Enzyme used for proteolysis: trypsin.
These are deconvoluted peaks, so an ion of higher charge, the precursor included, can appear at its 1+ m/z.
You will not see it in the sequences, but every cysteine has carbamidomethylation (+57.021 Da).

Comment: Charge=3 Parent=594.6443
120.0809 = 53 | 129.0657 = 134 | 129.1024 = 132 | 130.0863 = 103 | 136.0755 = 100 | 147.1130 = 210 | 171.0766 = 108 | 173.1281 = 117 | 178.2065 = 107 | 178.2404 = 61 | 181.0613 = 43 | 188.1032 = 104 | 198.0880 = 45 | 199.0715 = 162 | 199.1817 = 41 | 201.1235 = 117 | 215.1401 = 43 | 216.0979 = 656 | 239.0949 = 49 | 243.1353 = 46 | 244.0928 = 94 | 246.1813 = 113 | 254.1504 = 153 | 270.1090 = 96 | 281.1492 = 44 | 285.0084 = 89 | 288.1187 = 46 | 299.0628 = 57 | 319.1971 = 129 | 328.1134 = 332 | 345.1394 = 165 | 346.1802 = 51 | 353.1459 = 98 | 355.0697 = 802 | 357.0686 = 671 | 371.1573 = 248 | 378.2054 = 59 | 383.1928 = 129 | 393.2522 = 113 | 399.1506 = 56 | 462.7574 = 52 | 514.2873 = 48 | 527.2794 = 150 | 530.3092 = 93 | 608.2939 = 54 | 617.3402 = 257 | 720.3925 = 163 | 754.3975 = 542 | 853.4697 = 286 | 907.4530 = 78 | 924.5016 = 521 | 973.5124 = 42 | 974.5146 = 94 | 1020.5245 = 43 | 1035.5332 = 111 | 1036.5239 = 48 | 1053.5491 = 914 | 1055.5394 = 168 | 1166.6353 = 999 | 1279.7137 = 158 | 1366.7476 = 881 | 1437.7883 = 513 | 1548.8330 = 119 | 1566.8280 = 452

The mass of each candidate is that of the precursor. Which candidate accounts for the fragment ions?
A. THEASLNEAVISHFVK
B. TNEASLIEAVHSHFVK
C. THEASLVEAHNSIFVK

B, TNEASLIEAVHSHFVK.

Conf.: 99%
Peaks accounted for: 120.08 = immonium F; 129.10 = y1-H2O; 130.09 = y1-NH3; 147.11 = y1; 173.13 = internal SL-CO; 188.10 = a2; 198.09 = b2-H2O; 199.07 = b2-NH3; 201.12 = internal SL; 215.14 = internal IE-CO; 216.10 = b2; 243.14 = internal IE; 244.09 = internal NE; 246.18 = y2; 270.11 = internal EAS-H2O; 288.12 = internal EAS; 328.11 = b3-NH3; 345.14 = b3; 393.25 = y3; 399.15 = b4-NH3; 462.76 = y8²⁺; 527.28 = y9²⁺; 530.31 = y4; 617.34 = y5; 754.40 = y6; 853.47 = y7; 924.50 = y8; 1035.53 = y9-H2O; 1036.52 = y9-NH3; 1053.55 = y9; 1166.64 = y10; 1279.71 = y11; 1366.75 = y12; 1437.79 = y13; 1548.83 = y14-H2O; 1566.83 = y14